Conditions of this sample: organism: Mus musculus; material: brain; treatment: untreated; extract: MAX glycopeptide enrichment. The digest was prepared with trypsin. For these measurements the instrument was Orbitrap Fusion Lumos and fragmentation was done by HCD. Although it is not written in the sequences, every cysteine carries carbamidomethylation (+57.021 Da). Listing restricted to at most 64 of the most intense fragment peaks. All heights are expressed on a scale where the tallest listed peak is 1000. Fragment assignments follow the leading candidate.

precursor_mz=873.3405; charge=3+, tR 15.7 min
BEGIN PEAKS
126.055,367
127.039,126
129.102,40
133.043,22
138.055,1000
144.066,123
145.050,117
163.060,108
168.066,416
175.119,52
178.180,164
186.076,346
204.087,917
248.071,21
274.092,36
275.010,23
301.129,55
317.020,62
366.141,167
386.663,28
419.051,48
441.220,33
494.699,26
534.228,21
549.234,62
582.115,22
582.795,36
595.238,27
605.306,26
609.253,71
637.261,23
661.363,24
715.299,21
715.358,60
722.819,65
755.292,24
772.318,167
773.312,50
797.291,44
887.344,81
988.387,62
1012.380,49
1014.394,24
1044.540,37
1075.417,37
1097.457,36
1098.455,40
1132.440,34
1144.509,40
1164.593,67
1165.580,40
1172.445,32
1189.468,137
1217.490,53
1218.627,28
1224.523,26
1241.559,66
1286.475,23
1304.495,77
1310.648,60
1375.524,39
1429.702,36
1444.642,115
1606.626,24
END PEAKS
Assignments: {"y1": 175.119, "y3": 441.220, "y5": 715.299, "y6": 772.318, "y6 2+": 386.663, "y7": 887.344, "y8": 988.387, "y8 2+": 494.699, "y9": 1075.417, "y10": 1132.440, "y11": 1189.468, "y11 2+": 595.238, "y12": 1304.495, "y13": 1375.524, "y16": 1606.626, "b6": 637.261, "b7": 797.291, "b9": 1012.380, "y6-NH3": 755.292, "y11-NH3": 1172.445, "y12-H2O": 1286.475, "imm. C(cam)": 133.043}
Matches:
#1 KSSCSSCSQSGSADGGSTN(deam)GCNHER, 0.99
Modified residues: deamidation on N19
Chemical formula: C94H152N36O46S3
Mass error: +6.6 ppm
Bond coverage: 14 of 24
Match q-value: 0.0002
Source protein: Small G protein signaling modulator 1 (Sgsm1, Q8BPQ7)
Organism: Mus musculus
Precursor neutral mass: 2617.000 Da
Residues whose order the peaks leave open: K1-S6, S8-Q9, S10-S12, C21-N22, H23-E24